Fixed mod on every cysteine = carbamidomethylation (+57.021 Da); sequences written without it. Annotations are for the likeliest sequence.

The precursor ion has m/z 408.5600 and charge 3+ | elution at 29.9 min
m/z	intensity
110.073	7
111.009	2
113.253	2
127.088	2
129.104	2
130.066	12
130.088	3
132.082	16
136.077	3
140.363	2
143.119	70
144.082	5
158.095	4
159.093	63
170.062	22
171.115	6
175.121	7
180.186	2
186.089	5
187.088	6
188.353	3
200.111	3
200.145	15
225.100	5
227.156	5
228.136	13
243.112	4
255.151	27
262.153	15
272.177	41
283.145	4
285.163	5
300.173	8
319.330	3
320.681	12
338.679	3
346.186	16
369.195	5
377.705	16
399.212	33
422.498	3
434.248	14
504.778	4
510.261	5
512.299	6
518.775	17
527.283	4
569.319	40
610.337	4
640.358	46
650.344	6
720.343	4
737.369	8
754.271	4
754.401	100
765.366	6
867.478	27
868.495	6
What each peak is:
  110.073 Imm-H
  143.119 a2+
  158.095 y1-NH3+
  159.093 Imm-W
  171.115 b2+
  175.121 y1+
  186.089 internal-NA
  200.111 y3++
  225.100 internal-HS
  228.136 internal-LN
  243.112 internal-NAG
  262.153 y2+
  272.177 internal-WL-CO
  285.163 y5++
  300.173 internal-WL
  320.681 y6++
  369.195 y7-NH3++
  377.705 y7++
  399.212 y3+
  434.248 y8++
  512.299 y4+
  518.775 y9-NH3++
  527.283 y9++
  569.319 y5+
  640.358 y6+
  737.369 y7-NH3+
  754.401 y7+
  867.478 y8+
Interpretation: AVWLNAGIHSR (very likely, 90%)
Mods: none
Chemical formula: C55H86N18O14
Calculated monoisotopic mass: 1222.6571 Da
Precursor mass error: +0.9 ppm
Matched intensity: 75%
Backbone bonds with an ion: 9 of 10
Taxon: Homo sapiens
Observed mass: 1222.658 Da

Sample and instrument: organism=Homo sapiens. The fragments were produced by HCD.